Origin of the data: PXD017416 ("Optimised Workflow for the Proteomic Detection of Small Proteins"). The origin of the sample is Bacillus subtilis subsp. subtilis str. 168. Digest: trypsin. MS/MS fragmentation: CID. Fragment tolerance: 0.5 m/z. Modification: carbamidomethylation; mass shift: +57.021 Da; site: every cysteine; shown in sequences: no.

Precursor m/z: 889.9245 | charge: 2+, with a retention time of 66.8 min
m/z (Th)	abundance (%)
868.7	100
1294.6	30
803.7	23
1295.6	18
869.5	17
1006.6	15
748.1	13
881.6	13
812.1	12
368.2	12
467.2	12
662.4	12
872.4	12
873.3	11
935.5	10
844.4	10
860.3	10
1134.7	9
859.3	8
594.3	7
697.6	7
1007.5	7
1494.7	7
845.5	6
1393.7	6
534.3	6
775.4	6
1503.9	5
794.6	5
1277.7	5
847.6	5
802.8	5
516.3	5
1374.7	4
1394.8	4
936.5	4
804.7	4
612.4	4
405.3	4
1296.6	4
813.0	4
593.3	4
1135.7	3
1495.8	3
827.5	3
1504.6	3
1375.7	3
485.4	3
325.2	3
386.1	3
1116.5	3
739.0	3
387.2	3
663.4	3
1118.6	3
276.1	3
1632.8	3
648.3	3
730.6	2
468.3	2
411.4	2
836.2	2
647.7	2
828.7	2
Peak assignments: 276.1 [y2 +EK], 405.3 [y3 +E], 534.3 [y4 +E], 662.4 [y5 +K], 775.4 [y6 +I], 935.5 [y7 +C], 1006.6 [y8 +A], 1134.7 [y9 +Q], 1294.6 [y10 +C], 1393.7 [y11 +V], 697.6 [y11(2+)], 1494.7 [y12 +T], 748.1 [y12(2+)], 812.1 [y13(2+) +Q], 386.1 [b3 +[Carbamyl]-LQT], 485.4 [b4 +V], 844.4 [b7 +CQA], 1374.7 [b11], 1632.8 [b13 +EE], 516.3 [y4-H2O], 1116.5 [y9-H2O], 368.2 [b3-H2O], 467.2 [b4-H2O], 827.5 [b7-NH3], 663.4 [y5 M+1], 845.5 [b7 M+1], 936.5 [y7 M+1], 1007.5 [y8 M+1], 1135.7 [y9 M+1], 1295.6 [y10 M+1], 1394.8 [y11 M+1], 1495.8 [y12 M+1]
Match: [Carbamyl]-LQTVCQACIKEEEK
Certainty: 0.85
PTMs: carbamylation on the N-terminus
Elemental formula: C72H123N21O27S2
Matched intensity: 47%
Backbone bonds with an ion: 13 of 13
From protein: Uncharacterized protein YvyF (yvyF, P39807)
Residues: 19-32
Species: Bacillus subtilis